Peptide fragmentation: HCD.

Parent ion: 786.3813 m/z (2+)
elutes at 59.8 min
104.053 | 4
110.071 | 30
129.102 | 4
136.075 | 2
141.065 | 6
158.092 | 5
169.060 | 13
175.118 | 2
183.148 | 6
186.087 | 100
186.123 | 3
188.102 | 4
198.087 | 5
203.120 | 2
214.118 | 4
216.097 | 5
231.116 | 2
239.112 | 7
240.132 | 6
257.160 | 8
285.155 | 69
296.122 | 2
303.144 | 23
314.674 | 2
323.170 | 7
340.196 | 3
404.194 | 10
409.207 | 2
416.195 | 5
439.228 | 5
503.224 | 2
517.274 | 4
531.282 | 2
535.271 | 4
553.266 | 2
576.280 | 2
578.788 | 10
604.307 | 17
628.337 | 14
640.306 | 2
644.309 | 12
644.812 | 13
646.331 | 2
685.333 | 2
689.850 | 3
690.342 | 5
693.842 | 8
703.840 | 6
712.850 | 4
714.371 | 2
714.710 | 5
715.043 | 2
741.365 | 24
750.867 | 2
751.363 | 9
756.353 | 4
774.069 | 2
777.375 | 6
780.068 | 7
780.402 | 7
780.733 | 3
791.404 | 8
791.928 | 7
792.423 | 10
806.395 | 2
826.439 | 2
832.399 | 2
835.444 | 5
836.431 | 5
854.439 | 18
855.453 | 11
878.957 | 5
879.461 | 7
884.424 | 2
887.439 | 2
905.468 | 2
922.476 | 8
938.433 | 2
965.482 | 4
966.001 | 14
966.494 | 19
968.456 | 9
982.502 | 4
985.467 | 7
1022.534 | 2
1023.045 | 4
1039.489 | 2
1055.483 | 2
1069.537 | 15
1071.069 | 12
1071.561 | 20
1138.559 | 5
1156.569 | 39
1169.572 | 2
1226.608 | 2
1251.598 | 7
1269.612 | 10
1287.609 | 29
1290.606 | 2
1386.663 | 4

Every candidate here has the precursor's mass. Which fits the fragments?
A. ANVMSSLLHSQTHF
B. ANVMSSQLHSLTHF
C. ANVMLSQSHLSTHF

B, sequence ANVMSSQLHSLTHF. Per candidate, the matched b and y ions number 19 for A, 24 for B and 17 for C.

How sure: confident
Assignments: 186.09 = b2, 285.16 = b3, 1156.57 = y10, 110.07 = Imm-H, 1287.61 = y11, 741.37 = y6, 303.14 = y2, 854.44 = y7, 604.31 = y5, 1069.54 = y9, 169.06 = b2-NH3, 644.81 = y11²⁺ isotope, 644.31 = y11²⁺, 404.19 = y3, 578.79 = y10²⁺, 1269.61 = b12, 968.46 = b9, 693.84 = y12²⁺, 257.16 = a3, 1251.60 = b12-H2O, 239.11 = int. TH, 703.84 = b13²⁺, 777.38 = precursor-H2O²⁺, 416.20 = b4, 1138.56 = y10-H2O, 158.09 = a2, 439.23 = int. HSLT, 836.43 = y7-H2O, 198.09 = int. SQ-H2O, 216.10 = int. SQ, 188.10 = int. SQ-CO, 104.05 = Imm-M, 214.12 = int. NV, 535.27 = y9²⁺, 965.48 = y8-NH3, 1386.66 = y12, 982.50 = y8, 517.27 = y4, 186.12 = int. NV-CO, 1055.48 = b10, 685.33 = y12-NH3²⁺, 503.22 = b5, 750.87 = y13²⁺, 231.12 = int. VM, 576.28 = b11-NH3²⁺, 203.12 = int. VM-CO